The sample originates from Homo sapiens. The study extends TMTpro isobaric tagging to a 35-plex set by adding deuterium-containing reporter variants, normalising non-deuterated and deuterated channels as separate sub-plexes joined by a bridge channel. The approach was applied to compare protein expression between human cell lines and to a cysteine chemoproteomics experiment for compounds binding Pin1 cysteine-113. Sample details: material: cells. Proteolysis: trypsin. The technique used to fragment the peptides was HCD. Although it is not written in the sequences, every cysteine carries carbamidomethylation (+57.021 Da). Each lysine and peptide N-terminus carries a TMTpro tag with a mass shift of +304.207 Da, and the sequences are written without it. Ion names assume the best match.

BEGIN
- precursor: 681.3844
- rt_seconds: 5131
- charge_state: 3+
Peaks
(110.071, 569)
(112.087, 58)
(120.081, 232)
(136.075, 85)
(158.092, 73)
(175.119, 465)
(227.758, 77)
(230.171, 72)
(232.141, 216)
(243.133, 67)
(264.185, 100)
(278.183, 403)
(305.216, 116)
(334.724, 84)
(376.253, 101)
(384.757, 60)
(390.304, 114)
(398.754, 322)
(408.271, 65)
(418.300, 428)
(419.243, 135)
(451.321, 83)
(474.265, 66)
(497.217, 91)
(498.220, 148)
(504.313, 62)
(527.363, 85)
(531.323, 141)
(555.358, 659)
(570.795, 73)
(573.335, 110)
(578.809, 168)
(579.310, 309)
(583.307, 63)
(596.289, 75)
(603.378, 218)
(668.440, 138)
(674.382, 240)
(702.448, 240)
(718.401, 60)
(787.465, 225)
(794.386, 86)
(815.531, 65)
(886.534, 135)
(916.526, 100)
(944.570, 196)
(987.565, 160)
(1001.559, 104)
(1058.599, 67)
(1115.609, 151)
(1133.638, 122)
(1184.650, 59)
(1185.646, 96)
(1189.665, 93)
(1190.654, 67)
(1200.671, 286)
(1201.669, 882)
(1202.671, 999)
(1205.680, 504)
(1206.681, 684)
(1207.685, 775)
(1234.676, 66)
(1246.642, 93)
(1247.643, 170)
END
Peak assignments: 175.119 (y1); 232.141 (y2); 474.265 (y4); 573.335 (y5); 674.382 (y6); 787.465 (y7); 886.534 (y8); 1001.559 (y9); 1115.609 (y10); 1246.642 (y11); 418.300 (b1); 555.358 (b2); 278.183 (b2²⁺); 668.440 (b3); 334.724 (b3²⁺); 398.754 (b4²⁺); 578.809 (b7²⁺); 158.092 (y1-NH3); 390.304 (a1); 527.363 (a2); 110.071 (imm(H)); 112.087 (imm(R-NH3)); 305.216 (tag ion)
Shortlist:
- LHIQMNDVITVIEGR - 0.99
Intensity explained: 38%
Bonds covered: 13 of 14
From protein: Activated CDC42 kinase 1 (TNK2, Q07912)
Species: Homo sapiens
Observed mass: 2041.131 Da
Stretches of unproven order: I12-E13